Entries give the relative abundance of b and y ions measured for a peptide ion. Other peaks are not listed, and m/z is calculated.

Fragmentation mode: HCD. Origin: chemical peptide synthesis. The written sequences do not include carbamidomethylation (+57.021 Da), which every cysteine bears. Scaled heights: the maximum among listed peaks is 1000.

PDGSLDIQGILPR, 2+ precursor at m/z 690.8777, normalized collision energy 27
[
> [175.12, 57] <y1>
> [213.09, 395] <b2>
> [270.11, 227] <b3>
> [272.17, 575] <y2>
> [357.14, 298] <b4>
> [385.26, 648] <y3>
> [470.22, 170] <b5>
> [498.34, 75] <y4>
> [555.36, 654] <y5>
> [584.84, 12] <y11++>
> [585.25, 608] <b6>
> [642.35, 8] <y12++>
> [683.42, 875] <y6>
> [698.34, 178] <b7>
> [796.50, 636] <y7>
> [826.39, 164] <b8>
> [883.42, 68] <b9>
> [911.53, 1000] <y8>
> [996.50, 224] <b10>
> [1024.61, 450] <y9>
> [1109.58, 177] <b11>
> [1111.65, 165] <y10>
> [1168.67, 664] <y11>
> [1283.70, 479] <y12>
]

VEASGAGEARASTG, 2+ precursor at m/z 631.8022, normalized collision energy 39
[
> [177.09, 68] <y2>
> [229.12, 1000] <b2>
> [300.16, 160] <b3>
> [387.19, 16] <b4>
> [491.26, 73] <y5>
> [562.29, 421] <y6>
> [691.34, 102] <y7>
> [748.36, 581] <y8>
> [819.40, 235] <y9>
> [876.42, 505] <y10>
> [928.45, 18] <b10>
> [963.45, 493] <y11>
> [1034.49, 682] <y12>
> [1086.52, 18] <b12>
> [1163.53, 102] <y13>
]

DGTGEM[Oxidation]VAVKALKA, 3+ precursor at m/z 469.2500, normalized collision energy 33
[
> [173.06, 788] <b2>
> [218.15, 878] <y2>
> [265.69, 150] <y5++>
> [274.10, 234] <b3>
> [315.22, 77] <y6++>
> [331.23, 296] <y3>
> [350.74, 219] <y7++>
> [400.27, 83] <y8++>
> [402.27, 426] <y4>
> [460.17, 34] <b5>
> [473.79, 586] <y9++>
> [530.37, 565] <y5>
> [566.82, 1000] <y11++>
> [607.20, 35] <b6>
> [617.35, 201] <y12++>
> [629.43, 431] <y6>
> [645.86, 137] <y13++>
> [700.47, 573] <y7>
> [799.54, 221] <y8>
> [946.58, 95] <y9>
]